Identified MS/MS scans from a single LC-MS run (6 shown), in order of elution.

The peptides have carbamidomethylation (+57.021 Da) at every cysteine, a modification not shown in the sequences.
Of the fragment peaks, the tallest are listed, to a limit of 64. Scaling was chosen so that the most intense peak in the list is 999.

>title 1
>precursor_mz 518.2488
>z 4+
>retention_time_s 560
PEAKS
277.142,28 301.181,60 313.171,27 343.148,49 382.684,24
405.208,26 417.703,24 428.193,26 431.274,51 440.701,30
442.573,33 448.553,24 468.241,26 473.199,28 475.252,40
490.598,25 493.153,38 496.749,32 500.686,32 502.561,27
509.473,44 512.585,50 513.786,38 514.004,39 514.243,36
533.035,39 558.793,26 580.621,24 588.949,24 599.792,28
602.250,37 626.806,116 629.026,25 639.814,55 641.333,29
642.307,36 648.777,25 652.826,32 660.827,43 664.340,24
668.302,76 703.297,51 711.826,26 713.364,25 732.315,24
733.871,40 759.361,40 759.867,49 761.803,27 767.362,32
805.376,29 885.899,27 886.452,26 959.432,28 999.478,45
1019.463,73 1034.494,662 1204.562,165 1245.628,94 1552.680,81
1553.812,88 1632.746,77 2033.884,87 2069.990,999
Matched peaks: y5²⁺ (277.142), y6 +D (668.302), y7 +V (767.362), y15³⁺ (580.621), b8²⁺ (496.749), b10 +PD (1204.562), b12³⁺ +VV (468.241), b13²⁺ +D (759.361), b14 +D (1632.746), parent-NH3⁴⁺ (514.004), parent (2069.990), b13²⁺ M+1 (759.867)
Possible peptides: {"SDKYVDRQPDVVDDHPGK": "probable"}
Molecular formula: C88H136N26O32 | Measured neutral mass: 2068.966 Da

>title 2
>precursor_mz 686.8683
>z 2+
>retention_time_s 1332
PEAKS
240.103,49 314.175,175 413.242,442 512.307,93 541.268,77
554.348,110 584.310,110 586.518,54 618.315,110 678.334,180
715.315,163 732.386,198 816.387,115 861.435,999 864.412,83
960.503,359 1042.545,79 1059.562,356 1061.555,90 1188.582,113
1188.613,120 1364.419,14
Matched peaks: y6 (732.386), y7 +E (861.435), y8 +V (960.503), y9 +V (1059.562), y10 +E (1188.613), b3 +AIE (314.175), b4 +V (413.242), b5 +V (512.307), y9-NH3 (1042.545)
Possible peptides: {"AIEVVELDQQTK": "probable"}
Molecular formula: C59H101N15O22 | Measured neutral mass: 1371.722 Da

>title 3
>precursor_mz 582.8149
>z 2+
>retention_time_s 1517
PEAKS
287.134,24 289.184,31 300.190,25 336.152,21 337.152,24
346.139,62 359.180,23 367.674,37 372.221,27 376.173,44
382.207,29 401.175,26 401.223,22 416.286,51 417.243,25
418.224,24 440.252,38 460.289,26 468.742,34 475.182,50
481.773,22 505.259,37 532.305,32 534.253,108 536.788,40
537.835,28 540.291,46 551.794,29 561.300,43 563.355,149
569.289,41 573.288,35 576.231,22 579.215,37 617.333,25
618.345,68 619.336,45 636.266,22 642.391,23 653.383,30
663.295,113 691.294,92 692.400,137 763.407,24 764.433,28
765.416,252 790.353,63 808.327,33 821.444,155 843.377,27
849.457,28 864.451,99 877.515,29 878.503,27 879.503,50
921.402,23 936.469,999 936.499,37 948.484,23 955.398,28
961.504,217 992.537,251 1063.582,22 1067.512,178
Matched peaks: y3 +AAK (289.184), y4 +E (418.224), y5 +S (505.259), y6 +L (618.345), y7 +F (765.416), y8 +L (878.503), y10 +GG (992.537), y11 +A (1063.582), b4 (287.134), b5-H2O (382.207)
Possible peptides: {"TAGGLFLSEAAK": "confident"}
Molecular formula: C52H85N13O17 | Measured neutral mass: 1163.615 Da

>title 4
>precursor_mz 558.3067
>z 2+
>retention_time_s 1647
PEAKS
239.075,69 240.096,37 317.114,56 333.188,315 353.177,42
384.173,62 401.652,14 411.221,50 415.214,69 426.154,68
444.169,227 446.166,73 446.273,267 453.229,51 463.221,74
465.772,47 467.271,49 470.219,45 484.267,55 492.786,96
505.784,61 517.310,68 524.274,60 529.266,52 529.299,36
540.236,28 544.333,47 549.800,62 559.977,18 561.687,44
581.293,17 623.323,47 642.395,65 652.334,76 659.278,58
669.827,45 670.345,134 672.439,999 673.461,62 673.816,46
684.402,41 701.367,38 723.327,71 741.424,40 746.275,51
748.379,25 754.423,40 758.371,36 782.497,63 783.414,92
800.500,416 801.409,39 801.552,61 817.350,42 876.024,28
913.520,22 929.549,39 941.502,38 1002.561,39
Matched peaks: y3 +SAR (333.188), y4 +L (446.273), y6 +LL (672.439), y7 +Q (800.500), y8 +E (929.549), b4 (444.169), b6 +LL (670.345), b7 +L (783.414), b9 +SA (941.502), y7-H2O (782.497), b4-H2O (426.154), b5-NH3 (540.236), b6-H2O (652.334), parent-NH3²⁺ (549.800)
Possible peptides: {"DAEQLLLSAR": "confident"}
Molecular formula: C47H82N14O17 | Measured neutral mass: 1114.599 Da

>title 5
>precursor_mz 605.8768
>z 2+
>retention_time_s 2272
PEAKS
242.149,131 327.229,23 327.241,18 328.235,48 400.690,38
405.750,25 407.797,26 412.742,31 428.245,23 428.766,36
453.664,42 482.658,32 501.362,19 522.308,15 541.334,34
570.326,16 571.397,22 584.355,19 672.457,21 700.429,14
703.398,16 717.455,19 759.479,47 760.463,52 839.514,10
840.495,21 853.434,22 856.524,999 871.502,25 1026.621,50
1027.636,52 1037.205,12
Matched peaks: y5 (571.397), y7 +ST (759.479), y8 +P (856.524), y8²⁺ (428.766), y10 +GL (1026.621), b3 +ALG (242.149), y8-NH3 (839.514)
Possible peptides: {"ALGLPSTAVLIR": "probable"}
Molecular formula: C55H99N15O15 | Measured neutral mass: 1209.739 Da

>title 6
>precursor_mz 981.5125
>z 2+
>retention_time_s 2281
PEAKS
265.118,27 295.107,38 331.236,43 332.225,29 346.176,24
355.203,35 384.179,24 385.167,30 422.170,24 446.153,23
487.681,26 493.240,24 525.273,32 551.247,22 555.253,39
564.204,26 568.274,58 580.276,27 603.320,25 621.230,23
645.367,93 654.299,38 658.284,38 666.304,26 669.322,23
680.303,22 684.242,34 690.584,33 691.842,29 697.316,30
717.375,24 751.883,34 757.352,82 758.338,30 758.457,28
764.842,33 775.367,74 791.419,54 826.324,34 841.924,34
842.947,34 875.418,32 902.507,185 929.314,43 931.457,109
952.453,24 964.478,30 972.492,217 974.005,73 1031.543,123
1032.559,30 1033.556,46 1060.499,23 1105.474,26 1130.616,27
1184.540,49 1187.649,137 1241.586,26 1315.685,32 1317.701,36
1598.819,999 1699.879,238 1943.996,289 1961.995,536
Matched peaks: y3 +LAK (331.236), y5 +WQ (645.367), y6 +I (758.457), y8 +GS (902.507), y9 +E (1031.543), y10 +V (1130.616), y11 +G (1187.649), y12 +Q (1315.685), y15 +PAD (1598.819), y16 +T (1699.879), b7 (775.367), b9 +GV (931.457), b10 +E (1060.499), y16-NH3²⁺ (841.924), b3-H2O (346.176), b7-H2O (757.352), b7-NH3 (758.338), parent-H2O²⁺ (972.492), parent (1961.995), internal-YT (265.118), internal-PADQGV (568.274)
Possible peptides: {"VYTPADQGVEGSIWQLAK": "probable"}
Molecular formula: C89H136N22O28 | Measured neutral mass: 1961.010 Da

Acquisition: Taxon: Nicotiana benthamiana. Sample conditions: material: leaf; treatment: TurboID-EYFP-p14 (bait); extract: streptavidin enrichment of biotinylated proteins; dose: 200 µM biotin; time: 40 h post-infiltration plus 6 h biotin; method: timsTOF Pro 2, DDA. Digestion was done with trypsin.